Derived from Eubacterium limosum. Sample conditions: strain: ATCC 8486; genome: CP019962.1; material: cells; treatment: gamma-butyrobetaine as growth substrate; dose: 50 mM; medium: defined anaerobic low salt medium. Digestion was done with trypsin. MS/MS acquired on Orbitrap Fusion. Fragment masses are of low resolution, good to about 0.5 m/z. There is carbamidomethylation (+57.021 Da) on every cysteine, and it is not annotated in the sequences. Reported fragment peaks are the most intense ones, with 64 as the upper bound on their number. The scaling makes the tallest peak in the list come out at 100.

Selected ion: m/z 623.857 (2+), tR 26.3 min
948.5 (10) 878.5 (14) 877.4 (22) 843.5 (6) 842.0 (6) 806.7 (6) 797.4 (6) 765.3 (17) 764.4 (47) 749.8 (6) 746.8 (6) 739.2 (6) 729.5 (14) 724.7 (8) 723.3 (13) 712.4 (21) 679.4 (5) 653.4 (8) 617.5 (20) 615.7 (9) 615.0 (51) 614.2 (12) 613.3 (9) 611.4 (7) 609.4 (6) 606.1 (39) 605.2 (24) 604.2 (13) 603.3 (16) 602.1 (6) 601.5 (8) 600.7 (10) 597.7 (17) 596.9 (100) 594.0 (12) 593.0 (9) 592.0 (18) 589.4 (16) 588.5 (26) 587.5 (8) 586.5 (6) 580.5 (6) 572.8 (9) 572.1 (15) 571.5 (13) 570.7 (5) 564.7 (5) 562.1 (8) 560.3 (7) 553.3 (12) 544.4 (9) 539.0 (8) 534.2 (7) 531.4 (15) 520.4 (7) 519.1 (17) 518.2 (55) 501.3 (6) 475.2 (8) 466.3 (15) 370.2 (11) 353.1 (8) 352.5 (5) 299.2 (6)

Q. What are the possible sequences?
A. ANLALFVPHHK
ID confidence: confident, 99%

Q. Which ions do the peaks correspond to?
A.
ion	m/z
b3	299.2
b4-NH3	353.1
b4	370.2
b5-NH3	466.3
y4-NH3	501.3
y4	518.2
y4 isotope	519.1
y9²⁺	531.4
y10²⁺	588.5
b6-NH3	613.3
precursor-H2O²⁺	615.0
y5	617.5
b7-NH3	712.4
b7	729.5
y6	764.4
y6 isotope	765.3
y7	877.4
y7 isotope	878.5
y8	948.5

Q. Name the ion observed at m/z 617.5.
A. m/z 617.5 represents y5, namely the last 5 residues (VPHHK), charge 1+.

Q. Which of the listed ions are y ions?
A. y4, y5, y6, y7, y8, y9 and y10.